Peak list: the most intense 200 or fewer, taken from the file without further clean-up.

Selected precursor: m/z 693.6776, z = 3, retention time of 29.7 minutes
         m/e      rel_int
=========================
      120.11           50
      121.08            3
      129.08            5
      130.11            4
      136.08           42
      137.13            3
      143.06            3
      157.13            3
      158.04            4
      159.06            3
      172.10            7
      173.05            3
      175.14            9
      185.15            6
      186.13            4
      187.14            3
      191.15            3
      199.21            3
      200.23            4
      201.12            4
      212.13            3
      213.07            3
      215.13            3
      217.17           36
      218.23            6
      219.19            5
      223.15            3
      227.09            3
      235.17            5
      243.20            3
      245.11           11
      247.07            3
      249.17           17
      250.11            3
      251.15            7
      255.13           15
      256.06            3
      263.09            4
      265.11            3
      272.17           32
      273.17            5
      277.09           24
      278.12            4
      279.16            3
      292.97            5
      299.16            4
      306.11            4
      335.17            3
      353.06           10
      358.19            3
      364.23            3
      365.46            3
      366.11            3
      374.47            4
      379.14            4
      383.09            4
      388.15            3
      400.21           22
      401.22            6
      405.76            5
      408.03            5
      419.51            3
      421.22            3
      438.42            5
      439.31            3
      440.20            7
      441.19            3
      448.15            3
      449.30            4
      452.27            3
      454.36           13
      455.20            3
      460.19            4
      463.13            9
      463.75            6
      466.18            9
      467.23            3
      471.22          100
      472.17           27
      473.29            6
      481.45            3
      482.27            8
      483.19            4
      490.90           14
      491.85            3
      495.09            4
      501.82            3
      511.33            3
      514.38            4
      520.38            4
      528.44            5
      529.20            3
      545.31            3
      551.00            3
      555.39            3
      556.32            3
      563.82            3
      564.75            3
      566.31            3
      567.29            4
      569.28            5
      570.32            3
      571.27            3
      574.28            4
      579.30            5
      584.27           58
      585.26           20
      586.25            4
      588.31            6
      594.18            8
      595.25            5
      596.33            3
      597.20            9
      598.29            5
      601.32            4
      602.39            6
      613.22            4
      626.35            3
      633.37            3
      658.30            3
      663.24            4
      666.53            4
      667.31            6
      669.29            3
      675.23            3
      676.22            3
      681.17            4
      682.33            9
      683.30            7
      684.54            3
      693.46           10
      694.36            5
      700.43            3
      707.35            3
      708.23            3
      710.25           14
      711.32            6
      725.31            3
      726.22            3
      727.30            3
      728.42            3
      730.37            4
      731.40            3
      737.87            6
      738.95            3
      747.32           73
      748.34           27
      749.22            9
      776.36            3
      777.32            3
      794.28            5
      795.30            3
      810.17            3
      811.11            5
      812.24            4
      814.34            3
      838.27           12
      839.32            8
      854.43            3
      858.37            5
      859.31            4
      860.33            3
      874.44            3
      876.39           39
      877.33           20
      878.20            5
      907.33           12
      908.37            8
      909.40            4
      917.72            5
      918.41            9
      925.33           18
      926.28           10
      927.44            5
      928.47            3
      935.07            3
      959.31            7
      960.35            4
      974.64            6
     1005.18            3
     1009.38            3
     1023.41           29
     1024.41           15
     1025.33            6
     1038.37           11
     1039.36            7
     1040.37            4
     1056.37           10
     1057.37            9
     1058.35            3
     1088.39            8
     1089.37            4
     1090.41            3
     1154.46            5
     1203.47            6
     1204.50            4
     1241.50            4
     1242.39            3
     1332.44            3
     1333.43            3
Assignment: MLSQHLQSMFEYLAQPR
Confidence: 0.99
PTMs: none; Molecular formula: C92H143N25O26S2; Calculated mass: 2078.0078 Da; Bonds covered: 14 of 16; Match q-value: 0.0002; Source protein: Cyclin-dependent kinase 9 (Cdk9, O17432); Location: 359-375; Species: Drosophila melanogaster
What each peak is: [(471.22, "y4"), (747.32, "y6"), (584.27, "y5"), (120.11, "F immonium"), (136.08, "Y immonium"), (876.39, "y7"), (217.17, "a2"), (272.17, "y2"), (1023.41, "y8"), (472.17, "y4 13C"), (400.21, "y3"), (877.33, "y7 13C"), (585.26, "y5 13C"), (925.33, "b8"), (1024.41, "y8 13C"), (255.13, "y2-NH3"), (710.25, "b6"), (454.36, "b8-H2O(2+)"), (907.33, "b8-H2O"), (838.27, "b7"), (245.11, "b2"), (1038.37, "b9-H2O"), (926.28, "b8 13C"), (1056.37, "b9"), (597.20, "b5"), (175.14, "y1"), (463.13, "b8(2+)"), (682.33, "a6"), (918.41, "y15(2+)"), (908.37, "b8-H2O 13C"), (839.32, "b7 13C"), (1203.47, "b10"), (711.32, "b6 13C"), (401.22, "y3 13C"), (1154.46, "y9"), (598.29, "b5 13C"), (460.19, "b4"), (1241.50, "y10"), (1204.50, "b10 13C"), (1332.44, "b11"), (1242.39, "y10 13C"), (1333.43, "b11 13C")]

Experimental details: Organisms in this study: Drosophila melanogaster and Homo sapiens. The protease here was trypsin. The mass spectrometer used for acquisition was Orbitrap Fusion. Expect fragment mass errors of up to 0.5 m/z.